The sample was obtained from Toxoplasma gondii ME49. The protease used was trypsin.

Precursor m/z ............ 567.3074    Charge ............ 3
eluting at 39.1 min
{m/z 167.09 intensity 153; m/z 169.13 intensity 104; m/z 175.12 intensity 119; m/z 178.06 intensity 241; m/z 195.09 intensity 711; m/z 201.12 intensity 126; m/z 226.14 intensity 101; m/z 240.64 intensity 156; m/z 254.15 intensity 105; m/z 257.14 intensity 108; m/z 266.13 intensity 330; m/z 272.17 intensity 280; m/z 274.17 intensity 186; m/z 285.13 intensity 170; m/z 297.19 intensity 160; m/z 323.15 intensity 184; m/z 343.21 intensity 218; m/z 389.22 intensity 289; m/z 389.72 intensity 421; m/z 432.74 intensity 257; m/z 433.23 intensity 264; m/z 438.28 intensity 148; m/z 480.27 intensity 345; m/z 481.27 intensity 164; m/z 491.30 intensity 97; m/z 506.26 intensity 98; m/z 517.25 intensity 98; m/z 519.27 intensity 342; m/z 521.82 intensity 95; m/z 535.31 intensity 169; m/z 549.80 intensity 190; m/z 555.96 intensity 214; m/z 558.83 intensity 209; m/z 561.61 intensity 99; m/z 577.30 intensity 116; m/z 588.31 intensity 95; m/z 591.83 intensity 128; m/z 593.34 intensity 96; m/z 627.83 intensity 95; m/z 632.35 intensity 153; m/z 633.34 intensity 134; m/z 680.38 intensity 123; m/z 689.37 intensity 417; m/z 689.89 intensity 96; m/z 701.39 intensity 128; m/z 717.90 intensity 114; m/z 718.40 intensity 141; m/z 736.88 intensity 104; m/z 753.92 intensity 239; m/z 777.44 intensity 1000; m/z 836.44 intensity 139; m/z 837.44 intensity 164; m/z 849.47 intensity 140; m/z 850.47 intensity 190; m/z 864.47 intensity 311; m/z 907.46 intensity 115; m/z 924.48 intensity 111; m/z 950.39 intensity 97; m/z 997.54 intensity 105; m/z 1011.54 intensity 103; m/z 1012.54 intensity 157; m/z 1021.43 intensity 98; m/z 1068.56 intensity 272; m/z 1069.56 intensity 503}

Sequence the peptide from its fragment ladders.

Precursor m/z = 567.3074, charge = 3+, neutral mass = 1698.900 Da.

Reading from the C-terminal end, the y series starts at water plus a proton (19.018):
y1 175.12: +156.10 = R
y2 272.17: +97.05 = P
y3 343.21: +71.04 = A
y4 480.27: +137.06 = H
y6 680.38: +200.11 = a gap consistent with L/I + S, or T + V
y7 777.44: +97.06 = P
y8 864.47: +87.03 = S
y9 1011.54: +147.07 = F
y10 1068.56: +57.02 = G
Gap between the last y ion and the whole peptide (MH+): 631.35 = an unresolved gap

b series, read from the N-terminus, starting from a proton (1.007):
b2 195.09: +194.08 = a gap consistent with G + H
b3 266.13: +71.04 = A
b4 323.15: +57.02 = G
b6 519.27: +196.12 = a gap consistent with P + V
b7 632.35: +113.08 = L/I
b8 689.37: +57.02 = G
b9 836.44: +147.07 = F

That gives {194.08}AG{196.12}LGFSP{200.11}HAPR; these steps do not settle the rest. Any L could be I.

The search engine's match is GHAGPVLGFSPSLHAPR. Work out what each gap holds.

194.08 Da is GH, whose residues add up to 194.080.
196.12 Da is PV, whose residues add up to 196.121.
200.11 Da is SL, whose residues add up to 200.116.
Total: 1698.895 Da calculated, 1698.900 Da from the precursor.

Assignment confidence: high
Annotated peaks:
m/z 167.09: a2
m/z 175.12: y1
m/z 195.09: b2
m/z 201.12: SL internal
m/z 240.64: y4^2+
m/z 266.13: b3
m/z 272.17: y2
m/z 323.15: b4
m/z 343.21: y3
m/z 389.22: y7^2+
m/z 432.74: y8^2+
m/z 480.27: y4
m/z 519.27: b6
m/z 632.35: b7
m/z 680.38: y6
m/z 689.37: b8
m/z 717.90: y14^2+
m/z 718.40: y14^2+ isotope
m/z 777.44: y7
m/z 836.44: b9
m/z 864.47: y8
m/z 1011.54: y9
m/z 1068.56: y10